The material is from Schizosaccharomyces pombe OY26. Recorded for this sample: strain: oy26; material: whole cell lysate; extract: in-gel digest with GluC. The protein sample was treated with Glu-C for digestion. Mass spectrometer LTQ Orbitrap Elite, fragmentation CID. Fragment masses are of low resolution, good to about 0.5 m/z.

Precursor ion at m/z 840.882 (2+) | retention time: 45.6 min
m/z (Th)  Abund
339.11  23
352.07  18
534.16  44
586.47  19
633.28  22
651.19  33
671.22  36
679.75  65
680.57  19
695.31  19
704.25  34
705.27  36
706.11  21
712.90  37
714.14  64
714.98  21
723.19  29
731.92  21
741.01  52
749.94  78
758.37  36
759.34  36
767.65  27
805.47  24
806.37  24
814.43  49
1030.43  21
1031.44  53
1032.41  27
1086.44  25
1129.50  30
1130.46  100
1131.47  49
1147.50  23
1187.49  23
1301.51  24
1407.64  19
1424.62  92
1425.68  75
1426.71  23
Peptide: QQPLQNHSDVGNGSAE
Conf.: 90%
Theoretical neutral mass: 1679.7499 Da
Share of listed intensity explained: 33%
Cleavages seen: 5 of 15
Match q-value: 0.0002
Organism: Schizosaccharomyces pombe
Precursor neutral mass: 1679.749 Da
Annotation: y6 = 534.16 | y7 = 633.28 | y14++ = 712.90 | b14++ = 731.92 | b15++ or y15-H2O++ = 767.65 | b9-H2O = 1030.43 | y11 = 1086.44 | b10-H2O = 1129.50 | b10 = 1147.50 | b11-NH3 = 1187.49 | b12-NH3 = 1301.51 | y14-NH3 = 1407.64 | y14 = 1424.62 | y14 13C = 1425.68